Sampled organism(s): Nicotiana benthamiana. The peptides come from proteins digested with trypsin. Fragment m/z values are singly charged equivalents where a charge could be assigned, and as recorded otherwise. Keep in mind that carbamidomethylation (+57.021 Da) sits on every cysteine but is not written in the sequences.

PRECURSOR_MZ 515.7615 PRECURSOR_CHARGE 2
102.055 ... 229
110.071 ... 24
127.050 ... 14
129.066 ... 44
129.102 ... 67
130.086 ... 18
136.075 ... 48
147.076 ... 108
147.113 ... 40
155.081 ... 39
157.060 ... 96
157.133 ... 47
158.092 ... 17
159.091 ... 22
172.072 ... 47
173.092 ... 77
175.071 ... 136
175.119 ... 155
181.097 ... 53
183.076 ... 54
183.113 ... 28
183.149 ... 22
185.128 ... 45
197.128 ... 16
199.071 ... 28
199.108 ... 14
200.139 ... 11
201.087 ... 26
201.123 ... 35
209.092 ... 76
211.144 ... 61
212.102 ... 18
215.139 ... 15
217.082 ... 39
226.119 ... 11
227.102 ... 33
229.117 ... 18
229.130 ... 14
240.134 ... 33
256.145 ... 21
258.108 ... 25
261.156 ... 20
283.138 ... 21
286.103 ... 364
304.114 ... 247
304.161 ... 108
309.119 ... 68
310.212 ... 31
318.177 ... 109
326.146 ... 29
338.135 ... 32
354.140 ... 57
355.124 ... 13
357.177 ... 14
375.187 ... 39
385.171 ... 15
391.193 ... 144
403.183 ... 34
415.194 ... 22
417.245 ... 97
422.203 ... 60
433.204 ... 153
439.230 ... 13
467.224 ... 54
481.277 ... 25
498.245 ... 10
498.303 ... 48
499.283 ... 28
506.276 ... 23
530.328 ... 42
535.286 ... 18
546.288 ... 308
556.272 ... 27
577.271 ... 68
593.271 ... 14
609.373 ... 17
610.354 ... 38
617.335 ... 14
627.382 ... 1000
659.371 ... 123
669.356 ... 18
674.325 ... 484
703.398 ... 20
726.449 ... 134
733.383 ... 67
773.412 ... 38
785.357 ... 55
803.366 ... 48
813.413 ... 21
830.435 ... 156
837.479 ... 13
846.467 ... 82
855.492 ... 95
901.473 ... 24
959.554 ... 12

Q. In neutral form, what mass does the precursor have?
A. 1029.508 Da. Working: subtract the proton mass 1.00728 from the m/z, then multiply by 2.

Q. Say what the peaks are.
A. y(1) at 175.12; y(2) at 304.16; y(3) at 433.20; y(4) at 546.29; y(5) at 659.37; y(6) at 773.41; y(7) at 830.44; y(8) at 901.47; b(2) at 201.09; b(3) at 258.11; y(1)-17 at 158.09; y(3)-18 at 415.19; y(7)-17 at 813.41; b(2)-18 at 183.08; b(4)-18 at 354.14; b(4)-17 at 355.12; b(5)-18 at 467.22; a(1) at 102.06; a(2) at 173.09

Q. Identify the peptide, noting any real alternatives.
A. EAGNILEER (0.99)

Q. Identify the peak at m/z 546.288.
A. The peak at m/z 546.288 comes from y(4), that is, the last 4 residues (LEER), charge 1+.

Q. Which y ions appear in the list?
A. y1, y2, y3, y4, y5, y6, y7 and y8.

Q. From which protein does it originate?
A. Uncharacterized protein LOC104214449 isoform X1 (LOC104214449, A0A1U7VBQ2, Nicotiana sylvestris), residues 337 to 345 (other genes whose proteins hold it: 3).